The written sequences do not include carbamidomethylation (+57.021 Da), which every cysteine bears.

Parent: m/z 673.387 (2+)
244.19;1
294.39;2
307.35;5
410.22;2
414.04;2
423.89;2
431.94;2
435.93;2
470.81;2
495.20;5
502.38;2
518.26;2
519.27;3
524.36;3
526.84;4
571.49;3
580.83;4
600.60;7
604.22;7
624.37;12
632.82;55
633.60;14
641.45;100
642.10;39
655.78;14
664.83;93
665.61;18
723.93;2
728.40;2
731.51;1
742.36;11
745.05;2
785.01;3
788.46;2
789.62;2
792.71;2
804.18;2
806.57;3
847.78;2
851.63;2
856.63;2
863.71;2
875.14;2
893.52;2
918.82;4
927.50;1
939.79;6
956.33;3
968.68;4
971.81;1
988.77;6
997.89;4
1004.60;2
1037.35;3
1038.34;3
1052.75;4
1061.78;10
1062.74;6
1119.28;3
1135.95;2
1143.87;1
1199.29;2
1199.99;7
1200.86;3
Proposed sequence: QRPIPLSM[Oxidation]IFK
P(correct): 0.95
Mods: oxidation on M8 | Elemental formula: C62H104N16O15S | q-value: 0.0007 | Protein: RelA-associated inhibitor (PPP1R13L, Q8WUF5) | Measured neutral mass: 1344.759 Da
Peak annotations:
641.45  y5+
664.83  p-H2O++
624.37  y5-NH3+
1061.78  y9+
939.79  b8+
1062.74  y9+ isotope
1052.75  b9+
851.63  y7+

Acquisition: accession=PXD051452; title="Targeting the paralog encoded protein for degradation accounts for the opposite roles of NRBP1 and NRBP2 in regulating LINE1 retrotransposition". The sample originates from Homo sapiens. The study asks how the paralogous pseudokinases NRBP1 and NRBP2 regulate LINE1 retrotransposition. Endogenous NRBP1/2 was immunoprecipitated from MCF-7 cells with an antibody recognising both proteins and compared with a normal rabbit IgG control, in three replicates, to define the interactome. Experimental condition: strain: MCF-7; material: cells; extract: immunoprecipitate, in-gel trypsin digest. Protease: trypsin. Expect fragment mass errors of up to 0.5 m/z.